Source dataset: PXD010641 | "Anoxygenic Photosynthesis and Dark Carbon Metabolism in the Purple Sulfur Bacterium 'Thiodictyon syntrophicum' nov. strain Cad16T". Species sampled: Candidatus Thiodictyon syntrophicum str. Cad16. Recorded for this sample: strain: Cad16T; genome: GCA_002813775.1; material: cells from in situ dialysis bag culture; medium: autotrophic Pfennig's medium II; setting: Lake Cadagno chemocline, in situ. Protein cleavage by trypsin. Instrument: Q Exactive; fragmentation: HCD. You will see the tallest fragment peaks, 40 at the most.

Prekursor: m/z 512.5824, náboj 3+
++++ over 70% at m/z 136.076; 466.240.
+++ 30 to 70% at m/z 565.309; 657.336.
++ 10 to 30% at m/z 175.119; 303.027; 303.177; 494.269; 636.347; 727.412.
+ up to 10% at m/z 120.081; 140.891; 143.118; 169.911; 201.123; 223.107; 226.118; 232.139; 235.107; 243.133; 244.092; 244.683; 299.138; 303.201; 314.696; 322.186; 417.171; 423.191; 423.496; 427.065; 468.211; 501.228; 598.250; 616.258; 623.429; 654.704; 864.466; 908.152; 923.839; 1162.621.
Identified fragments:
136.076  Y immonium
175.119  y1
232.139  y2
235.107  int YA
243.133  b2
244.092  int DQ
303.177  y3
466.240  y4
468.211  b4-H2O
565.309  y5
636.347  y6
Candidate peptides:
#1 IEDQLGDEAVYAGR (very high, 99%)
Modifications: none
Molecular formula: C65H102N18O25
Monoisotopic mass: 1534.7264 Da
Share of listed intensity explained: 54%
Bonds covered: 7 of 13
Protein match: Enolase (eno, A0A2K8UD82)
Residues: 406-419
Precursor neutral mass: 1534.725 Da
Order not shown by the fragments: I1-E2, D3-E8